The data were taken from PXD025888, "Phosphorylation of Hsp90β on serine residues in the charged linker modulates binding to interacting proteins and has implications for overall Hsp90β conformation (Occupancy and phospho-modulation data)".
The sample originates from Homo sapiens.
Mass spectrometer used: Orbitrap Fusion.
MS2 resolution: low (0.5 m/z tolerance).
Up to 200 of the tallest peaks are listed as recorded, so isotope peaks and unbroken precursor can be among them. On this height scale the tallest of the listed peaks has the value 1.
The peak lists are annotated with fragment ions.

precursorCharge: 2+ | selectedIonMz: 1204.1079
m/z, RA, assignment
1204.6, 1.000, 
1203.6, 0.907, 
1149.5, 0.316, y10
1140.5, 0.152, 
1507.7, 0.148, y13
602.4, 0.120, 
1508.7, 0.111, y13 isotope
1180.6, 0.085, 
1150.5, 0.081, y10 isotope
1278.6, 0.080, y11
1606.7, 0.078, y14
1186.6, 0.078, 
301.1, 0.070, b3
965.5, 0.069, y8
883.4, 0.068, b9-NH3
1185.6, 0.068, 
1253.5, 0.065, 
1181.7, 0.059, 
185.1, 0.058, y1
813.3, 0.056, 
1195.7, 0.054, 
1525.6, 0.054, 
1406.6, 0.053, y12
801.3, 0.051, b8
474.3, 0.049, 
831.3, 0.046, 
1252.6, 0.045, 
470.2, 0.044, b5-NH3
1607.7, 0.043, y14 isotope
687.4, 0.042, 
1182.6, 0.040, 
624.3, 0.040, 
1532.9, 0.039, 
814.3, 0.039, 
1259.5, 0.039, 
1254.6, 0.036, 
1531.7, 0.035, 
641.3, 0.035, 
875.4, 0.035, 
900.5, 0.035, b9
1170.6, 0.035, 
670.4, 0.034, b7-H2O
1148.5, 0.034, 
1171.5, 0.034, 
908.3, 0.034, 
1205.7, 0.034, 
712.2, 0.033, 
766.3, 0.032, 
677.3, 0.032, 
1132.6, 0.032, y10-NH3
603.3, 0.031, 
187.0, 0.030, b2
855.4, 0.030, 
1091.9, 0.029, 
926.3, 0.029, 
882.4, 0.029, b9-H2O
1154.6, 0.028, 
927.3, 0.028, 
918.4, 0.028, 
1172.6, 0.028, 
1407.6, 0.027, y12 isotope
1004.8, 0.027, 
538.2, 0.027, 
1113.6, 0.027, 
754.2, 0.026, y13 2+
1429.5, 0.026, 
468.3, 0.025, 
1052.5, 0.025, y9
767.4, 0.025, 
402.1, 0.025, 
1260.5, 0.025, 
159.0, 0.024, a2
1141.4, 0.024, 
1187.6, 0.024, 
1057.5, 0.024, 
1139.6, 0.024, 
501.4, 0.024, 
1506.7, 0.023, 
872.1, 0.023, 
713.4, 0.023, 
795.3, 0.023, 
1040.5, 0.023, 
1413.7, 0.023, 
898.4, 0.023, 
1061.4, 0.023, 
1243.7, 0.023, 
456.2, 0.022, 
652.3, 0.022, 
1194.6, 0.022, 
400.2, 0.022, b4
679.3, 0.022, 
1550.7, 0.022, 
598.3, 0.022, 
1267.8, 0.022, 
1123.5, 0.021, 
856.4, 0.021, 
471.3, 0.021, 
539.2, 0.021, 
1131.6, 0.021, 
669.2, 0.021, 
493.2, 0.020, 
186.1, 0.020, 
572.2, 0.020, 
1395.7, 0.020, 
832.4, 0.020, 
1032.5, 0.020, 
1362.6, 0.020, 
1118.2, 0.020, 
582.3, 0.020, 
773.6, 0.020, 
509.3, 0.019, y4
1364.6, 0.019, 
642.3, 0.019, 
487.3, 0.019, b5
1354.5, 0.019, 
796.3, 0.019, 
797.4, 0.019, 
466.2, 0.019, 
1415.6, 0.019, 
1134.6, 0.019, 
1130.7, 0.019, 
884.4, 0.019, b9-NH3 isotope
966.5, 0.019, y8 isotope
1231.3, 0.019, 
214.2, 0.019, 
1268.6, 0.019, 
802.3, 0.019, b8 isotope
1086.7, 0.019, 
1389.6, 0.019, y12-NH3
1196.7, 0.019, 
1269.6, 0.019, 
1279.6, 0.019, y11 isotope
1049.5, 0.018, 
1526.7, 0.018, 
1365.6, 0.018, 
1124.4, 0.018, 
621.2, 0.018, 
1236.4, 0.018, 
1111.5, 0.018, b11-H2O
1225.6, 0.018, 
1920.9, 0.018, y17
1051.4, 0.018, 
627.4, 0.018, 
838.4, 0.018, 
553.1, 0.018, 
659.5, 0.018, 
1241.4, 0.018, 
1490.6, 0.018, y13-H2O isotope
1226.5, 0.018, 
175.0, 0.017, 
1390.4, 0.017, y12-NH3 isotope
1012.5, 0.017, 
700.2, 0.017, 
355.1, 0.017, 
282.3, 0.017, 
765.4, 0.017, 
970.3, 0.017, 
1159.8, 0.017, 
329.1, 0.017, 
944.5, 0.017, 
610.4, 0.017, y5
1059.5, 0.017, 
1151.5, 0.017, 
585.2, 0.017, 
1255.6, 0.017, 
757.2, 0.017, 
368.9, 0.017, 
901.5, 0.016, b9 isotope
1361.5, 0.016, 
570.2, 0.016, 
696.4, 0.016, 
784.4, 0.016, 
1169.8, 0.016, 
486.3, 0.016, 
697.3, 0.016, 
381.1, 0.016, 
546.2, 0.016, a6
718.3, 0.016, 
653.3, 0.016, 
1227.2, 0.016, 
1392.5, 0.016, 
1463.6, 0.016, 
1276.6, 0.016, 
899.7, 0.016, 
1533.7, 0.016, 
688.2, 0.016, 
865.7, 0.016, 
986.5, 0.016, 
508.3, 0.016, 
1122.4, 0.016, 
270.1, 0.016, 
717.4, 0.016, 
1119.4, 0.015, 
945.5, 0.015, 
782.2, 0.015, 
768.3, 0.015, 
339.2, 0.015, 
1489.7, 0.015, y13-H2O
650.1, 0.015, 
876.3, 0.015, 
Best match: SVNVSSNLVTQEPSPEETSTK(+8.01)R(+10.01) - 98%
Formula: C86[13C]12H165N23[15N]6O40; Precursor error: +0.8 ppm; Cleavages seen: 14 of 21; Species: Homo sapiens; Observed mass: 2406.201 Da